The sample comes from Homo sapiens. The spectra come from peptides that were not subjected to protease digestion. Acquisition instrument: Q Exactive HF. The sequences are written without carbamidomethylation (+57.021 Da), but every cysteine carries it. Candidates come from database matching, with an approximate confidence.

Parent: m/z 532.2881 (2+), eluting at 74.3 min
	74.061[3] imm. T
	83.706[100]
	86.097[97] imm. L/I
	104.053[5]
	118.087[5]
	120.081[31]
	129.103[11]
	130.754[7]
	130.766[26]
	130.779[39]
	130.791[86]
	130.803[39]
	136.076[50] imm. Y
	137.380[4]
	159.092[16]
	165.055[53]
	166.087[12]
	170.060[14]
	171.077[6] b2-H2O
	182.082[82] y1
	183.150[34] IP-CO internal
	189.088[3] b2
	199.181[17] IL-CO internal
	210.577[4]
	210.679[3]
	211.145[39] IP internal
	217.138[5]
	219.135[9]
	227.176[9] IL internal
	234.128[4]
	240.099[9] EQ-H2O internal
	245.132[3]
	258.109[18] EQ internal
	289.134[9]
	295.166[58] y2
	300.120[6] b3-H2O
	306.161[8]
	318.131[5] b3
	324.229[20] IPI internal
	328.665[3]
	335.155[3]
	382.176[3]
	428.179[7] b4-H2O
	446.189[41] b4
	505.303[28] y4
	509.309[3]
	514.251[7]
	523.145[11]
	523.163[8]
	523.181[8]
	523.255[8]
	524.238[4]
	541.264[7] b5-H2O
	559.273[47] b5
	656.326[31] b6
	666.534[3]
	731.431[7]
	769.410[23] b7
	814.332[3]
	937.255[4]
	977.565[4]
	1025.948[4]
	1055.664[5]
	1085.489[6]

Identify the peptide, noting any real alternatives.
STEQIPILY (confidence 99%)

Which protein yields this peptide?
Glutamine--fructose-6-phosphate aminotransferase [isomerizing] 2 (GFPT2, O94808), residues 215 to 223.